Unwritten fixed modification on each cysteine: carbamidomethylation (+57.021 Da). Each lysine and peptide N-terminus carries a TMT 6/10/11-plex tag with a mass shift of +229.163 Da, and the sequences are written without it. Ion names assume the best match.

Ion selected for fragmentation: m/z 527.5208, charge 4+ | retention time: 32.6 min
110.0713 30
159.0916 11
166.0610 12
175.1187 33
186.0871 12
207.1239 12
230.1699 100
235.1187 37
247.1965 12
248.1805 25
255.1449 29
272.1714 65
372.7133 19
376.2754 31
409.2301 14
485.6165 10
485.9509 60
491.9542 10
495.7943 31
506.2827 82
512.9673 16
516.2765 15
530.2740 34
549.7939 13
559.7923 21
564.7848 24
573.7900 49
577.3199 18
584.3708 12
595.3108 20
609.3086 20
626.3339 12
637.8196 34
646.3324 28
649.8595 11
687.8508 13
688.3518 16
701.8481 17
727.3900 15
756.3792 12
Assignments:
  175.1187 y1 +R
  272.1714 y2 +P
  409.2301 y3 +H
  506.2827 y4 +P
  577.3199 y5 +A
  372.7133 b4²⁺
  530.2740 b6²⁺ +WE
  573.7900 b7²⁺ +S
  609.3086 b8²⁺ +A
  637.8196 b9²⁺ +G
  701.8481 b10²⁺ +Q
  255.1449 y2-NH3
  688.3518 y6-NH3
  727.3900 b4-NH3
  564.7848 b7-H2O²⁺
  186.0871 int(GQ)
  207.1239 int(PH-CO)
  235.1187 int(PH)
  110.0713 immonium H
  159.0916 immonium W
  230.1699 tag ion
Plausible peptides:
* TRQEWESAGQQAPHPR	0.99
Modifications: only the fixed ones | Molecular formula: C87[13C]4H140N29[15N]O28 | Calculated mass: 2106.0558 Da | Error: -0.8 ppm | Matched intensity: 65% | Backbone bonds with an ion: 11 of 15 | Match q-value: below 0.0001 | Species: Mus musculus | Precursor neutral mass: 2106.054 Da

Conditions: Sample organism: Mus musculus. Sample conditions: strain: C57BL/6J background; material: hippocampus; time: postnatal day 20; extract: total proteome (phospho-enrichment flow-through), high-pH reversed-phase fraction; tmt mix: 5 control and 5 Ndr1/2 double knockout hippocampi; fraction: high-pH fraction 4. Proteolytic enzyme: trypsin. The fragmentation method was HCD, and the measurements were made on Orbitrap Eclipse.